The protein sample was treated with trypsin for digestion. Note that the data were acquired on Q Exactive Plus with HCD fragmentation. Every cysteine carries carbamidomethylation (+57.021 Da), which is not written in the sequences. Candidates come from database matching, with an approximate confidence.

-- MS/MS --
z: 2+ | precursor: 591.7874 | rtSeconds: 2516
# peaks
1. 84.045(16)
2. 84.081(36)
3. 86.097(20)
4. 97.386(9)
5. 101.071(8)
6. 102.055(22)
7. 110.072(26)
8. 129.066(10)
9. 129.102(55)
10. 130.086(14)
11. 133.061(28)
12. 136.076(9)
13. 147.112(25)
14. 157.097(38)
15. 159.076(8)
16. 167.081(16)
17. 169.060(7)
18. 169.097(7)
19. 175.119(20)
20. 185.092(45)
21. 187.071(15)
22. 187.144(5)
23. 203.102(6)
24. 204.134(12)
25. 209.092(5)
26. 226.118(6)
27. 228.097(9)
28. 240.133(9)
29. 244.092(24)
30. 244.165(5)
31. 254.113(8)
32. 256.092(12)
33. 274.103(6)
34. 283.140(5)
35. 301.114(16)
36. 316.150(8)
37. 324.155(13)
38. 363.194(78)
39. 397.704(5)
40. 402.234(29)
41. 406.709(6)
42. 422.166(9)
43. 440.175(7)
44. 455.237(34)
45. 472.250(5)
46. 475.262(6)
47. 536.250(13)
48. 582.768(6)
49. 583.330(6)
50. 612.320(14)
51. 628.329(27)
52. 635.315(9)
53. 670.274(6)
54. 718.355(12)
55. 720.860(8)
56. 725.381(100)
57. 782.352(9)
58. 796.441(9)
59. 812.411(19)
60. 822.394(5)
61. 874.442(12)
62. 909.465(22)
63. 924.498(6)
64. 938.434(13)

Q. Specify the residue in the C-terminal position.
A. Residue: lysine (K).

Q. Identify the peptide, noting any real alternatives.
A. EGSPSPPEPTGK, probability 99%

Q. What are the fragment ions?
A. 84.05 [imm. E-H2O], 84.08 [imm. K-NH3], 102.06 [a1], 129.10 [y1-H2O], 130.09 [y1-NH3], 147.11 [y1], 157.10 [int(SP-CO)], 159.08 [a2], 167.08 [int(SP-H2O)], 169.06 [b2-H2O], 185.09 [int(SP)], 187.07 [b2], 204.13 [y2], 256.09 [b3-H2O], 274.10 [b3], 324.16 [int(PPE)], 363.19 [y7++], 397.70 [y8-H2O++], 402.23 [y4], 406.71 [y8++], 440.18 [b5-H2O], 455.24 [y9++], 628.33 [y6], 725.38 [y7], 812.41 [y8], 909.47 [y9]

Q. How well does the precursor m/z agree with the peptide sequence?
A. Taking 591.7855 as the calculated m/z, the error equals +3.2 ppm.

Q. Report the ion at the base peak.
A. The peak at m/z 725.381 is y7: the last 7 residues (PPEPTGK), charge 1+.

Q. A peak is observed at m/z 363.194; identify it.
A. That peak, m/z 363.194, is y7++: the last 7 residues (PPEPTGK), charge 2+.